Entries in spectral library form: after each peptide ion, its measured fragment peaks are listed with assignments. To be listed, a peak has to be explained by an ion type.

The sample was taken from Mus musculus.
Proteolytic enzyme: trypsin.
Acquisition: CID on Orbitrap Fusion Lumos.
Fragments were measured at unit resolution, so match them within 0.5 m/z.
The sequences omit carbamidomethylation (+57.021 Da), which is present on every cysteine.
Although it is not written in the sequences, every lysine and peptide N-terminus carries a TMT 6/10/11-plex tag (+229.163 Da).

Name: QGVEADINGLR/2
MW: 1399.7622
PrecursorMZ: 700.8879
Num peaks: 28
330.3 5 a1+
358.1 14 b1+
415.3 6 b2+
459.1 15 y4+
486.4 7 a3+
514.4 15 b3+
555.3 4 y5-NH3+
572.4 100 y5+
573.3 8 y5+ 13C
643.4 22 b4+
669.5 11 y6-H2O+
670.5 4 y6-H2O+ 13C
687.3 5 y6+
692.1 69 precursor-H2O++
714.4 5 b5+
758.4 18 y7+
812.5 4 b6-NH3+
829.4 98 b6+
830.4 12 b6+ 13C
887.5 12 y8+
942.5 10 b7+
986.5 5 y9+
1025.5 11 y10-H2O+
1043.5 28 y10+
1044.6 4 y10+ 13C
1056.6 8 b8+
1113.6 6 b9+
1226.7 10 b10+
Match confidence: confident, 99%

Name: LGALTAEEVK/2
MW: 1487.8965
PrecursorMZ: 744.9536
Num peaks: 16
315.3 5 a1+
343.3 13 b1+
376.2 20 y1+
471.3 7 b3+
475.3 9 y2+
584.4 9 b4+
728.5 64 a6+
733.5 100 y4+
736.1 21 precursor-H2O++
756.6 4 b6+
804.5 5 y5+
905.5 10 y6+
1014.5 9 b8+
1018.6 6 y7+
1113.6 7 b9+
1146.6 18 y9+
Match confidence: confident, 99%

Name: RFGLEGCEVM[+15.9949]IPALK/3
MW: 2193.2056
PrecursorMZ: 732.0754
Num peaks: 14
376.3 18 y1+
489.4 13 y2+
589.9 23 b8++
639.5 23 b9++ or y4-H2O+
657.5 100 y4+
658.5 27 y4+ 13C
713.1 67 b10++
737.6 14 y11-H2O++
769.6 56 b11++
853.7 12 b13++
910.1 13 b14++
917.6 12 y6+
1305.8 16 y9+
1306.8 12 y9+ 13C
Match confidence: confident, 98%